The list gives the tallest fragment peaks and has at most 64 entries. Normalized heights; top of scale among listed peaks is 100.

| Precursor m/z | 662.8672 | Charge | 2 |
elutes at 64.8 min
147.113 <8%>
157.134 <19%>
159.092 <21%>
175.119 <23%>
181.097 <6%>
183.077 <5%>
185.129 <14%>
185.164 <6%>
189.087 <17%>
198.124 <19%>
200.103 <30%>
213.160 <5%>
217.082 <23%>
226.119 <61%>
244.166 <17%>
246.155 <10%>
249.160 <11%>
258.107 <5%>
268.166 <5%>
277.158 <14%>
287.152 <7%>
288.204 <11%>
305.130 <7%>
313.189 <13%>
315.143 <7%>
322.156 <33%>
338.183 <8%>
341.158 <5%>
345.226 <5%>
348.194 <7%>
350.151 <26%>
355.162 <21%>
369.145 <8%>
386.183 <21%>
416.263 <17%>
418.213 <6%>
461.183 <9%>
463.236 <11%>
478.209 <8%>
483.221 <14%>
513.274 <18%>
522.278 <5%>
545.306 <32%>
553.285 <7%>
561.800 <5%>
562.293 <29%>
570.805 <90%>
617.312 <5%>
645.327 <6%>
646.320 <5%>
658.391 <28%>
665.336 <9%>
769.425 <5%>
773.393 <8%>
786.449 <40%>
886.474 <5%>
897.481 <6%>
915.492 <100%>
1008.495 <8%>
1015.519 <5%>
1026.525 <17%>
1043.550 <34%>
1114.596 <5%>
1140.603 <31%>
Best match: LAPQEQIEAVAR (99%)
Modifications: none
Formula: C57H97N17O19
Monoisotopic mass: 1323.7147 Da
Matched intensity: 61%
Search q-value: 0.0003
Observed mass: 1323.720 Da
Order not shown by the fragments: L1-A2
Interpreted peaks: 157.13: a2 | 175.12: y1 | 185.13: b2 | 198.12: internal PQ-CO | 226.12: internal PQ | 246.16: y2 | 258.11: internal QE | 345.23: y3 | 355.16: internal PQE | 416.26: y4 | 483.22: internal PQEQ | 513.27: y9-H2O++ | 522.28: y9++ | 545.31: y5 | 561.80: y10-H2O++ | 562.29: y10-NH3++ | 570.81: y10++ | 658.39: y6 | 769.43: y7-NH3 | 786.45: y7 | 897.48: y8-H2O | 915.49: y8 | 1026.53: y9-NH3 | 1043.55: y9 | 1140.60: y10

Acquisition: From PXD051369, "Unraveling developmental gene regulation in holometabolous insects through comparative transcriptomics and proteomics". Taxonomy: Bombyx mori. Sample conditions: material: whole animal; time: pupa, day 3 post-pupation; stage: pupa. The digest was prepared with trypsin. Spectra were acquired by HCD fragmentation; the instrument was Orbitrap Exploris 480.